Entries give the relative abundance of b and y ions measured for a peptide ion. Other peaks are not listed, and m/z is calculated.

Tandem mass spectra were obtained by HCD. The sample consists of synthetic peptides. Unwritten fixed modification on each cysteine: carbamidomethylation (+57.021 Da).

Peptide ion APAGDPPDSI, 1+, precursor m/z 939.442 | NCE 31
MZ=169.10, rel_int=25, label=b2
MZ=219.13, rel_int=3, label=y2
MZ=240.13, rel_int=2, label=b3
MZ=297.16, rel_int=1, label=b4
MZ=334.16, rel_int=3, label=y3
MZ=412.18, rel_int=15, label=b5
MZ=431.21, rel_int=58, label=y4
MZ=509.24, rel_int=57, label=b6
MZ=721.32, rel_int=7, label=b8
MZ=771.35, rel_int=100, label=y8
MZ=808.35, rel_int=5, label=b9

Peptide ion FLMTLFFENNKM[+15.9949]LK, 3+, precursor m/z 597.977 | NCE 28
MZ=147.11, rel_int=2, label=y1
MZ=260.20, rel_int=2, label=y2
MZ=261.16, rel_int=27, label=b2
MZ=407.23, rel_int=2, label=y3
MZ=493.25, rel_int=2, label=b4
MZ=520.27, rel_int=3, label=y8++
MZ=593.80, rel_int=16, label=y9++
MZ=650.34, rel_int=16, label=y10++
MZ=700.87, rel_int=33, label=y11++
MZ=763.41, rel_int=3, label=y6
MZ=766.39, rel_int=100, label=y12++
MZ=822.93, rel_int=16, label=y13++
MZ=892.46, rel_int=4, label=y7
MZ=1039.52, rel_int=7, label=y8
MZ=1186.59, rel_int=4, label=y9

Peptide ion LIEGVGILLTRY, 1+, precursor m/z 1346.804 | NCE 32
MZ=227.18, rel_int=4, label=b2
MZ=338.18, rel_int=7, label=y2
MZ=413.24, rel_int=7, label=b4
MZ=439.23, rel_int=5, label=y3
MZ=512.31, rel_int=5, label=b5
MZ=552.31, rel_int=5, label=y4
MZ=569.33, rel_int=31, label=b6
MZ=665.40, rel_int=5, label=y5
MZ=682.41, rel_int=35, label=b7
MZ=778.48, rel_int=3, label=y6
MZ=795.50, rel_int=16, label=b8
MZ=835.50, rel_int=5, label=y7
MZ=991.59, rel_int=100, label=y9
MZ=1165.73, rel_int=24, label=b11

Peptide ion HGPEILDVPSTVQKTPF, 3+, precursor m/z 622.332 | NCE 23
MZ=166.09, rel_int=5, label=y1
MZ=263.14, rel_int=65, label=y2
MZ=324.18, rel_int=4, label=b6++
MZ=360.21, rel_int=2, label=y6++
MZ=364.19, rel_int=4, label=y3
MZ=381.69, rel_int=11, label=b7++
MZ=421.18, rel_int=2, label=b4
MZ=431.23, rel_int=12, label=b8++
MZ=479.75, rel_int=4, label=b9++
MZ=492.28, rel_int=6, label=y4
MZ=502.77, rel_int=100, label=y9++
MZ=534.27, rel_int=9, label=b5
MZ=552.31, rel_int=4, label=y10++
MZ=620.34, rel_int=15, label=y5
MZ=623.33, rel_int=2, label=b12++
MZ=647.35, rel_int=4, label=b6
MZ=687.36, rel_int=1, label=b13++
MZ=719.41, rel_int=5, label=y6
MZ=751.40, rel_int=4, label=b14++
MZ=762.38, rel_int=44, label=b7
MZ=801.93, rel_int=72, label=b15++
MZ=820.46, rel_int=3, label=y7
MZ=850.45, rel_int=2, label=b16++
MZ=861.45, rel_int=74, label=b8
MZ=907.49, rel_int=6, label=y8
MZ=1004.54, rel_int=26, label=y9
MZ=1045.53, rel_int=1, label=b10
MZ=1146.58, rel_int=2, label=b11
MZ=1245.65, rel_int=1, label=b12
MZ=1373.71, rel_int=2, label=b13

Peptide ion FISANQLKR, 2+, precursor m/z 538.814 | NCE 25
MZ=175.12, rel_int=8, label=y1
MZ=261.16, rel_int=27, label=b2
MZ=303.21, rel_int=3, label=y2
MZ=348.19, rel_int=5, label=b3
MZ=365.22, rel_int=2, label=y6++
MZ=408.74, rel_int=53, label=y7++
MZ=416.30, rel_int=3, label=y3
MZ=465.28, rel_int=16, label=y8++
MZ=544.36, rel_int=3, label=y4
MZ=658.40, rel_int=9, label=y5
MZ=661.33, rel_int=1, label=b6
MZ=729.44, rel_int=10, label=y6
MZ=816.47, rel_int=100, label=y7
MZ=929.55, rel_int=2, label=y8

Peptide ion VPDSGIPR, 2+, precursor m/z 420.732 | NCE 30
MZ=175.12, rel_int=2, label=y1
MZ=197.13, rel_int=4, label=b2
MZ=272.17, rel_int=11, label=y2
MZ=312.16, rel_int=2, label=b3
MZ=371.20, rel_int=100, label=y7++
MZ=385.26, rel_int=2, label=y3
MZ=442.28, rel_int=11, label=y4
MZ=529.31, rel_int=60, label=y5
MZ=644.34, rel_int=74, label=y6
MZ=741.39, rel_int=29, label=y7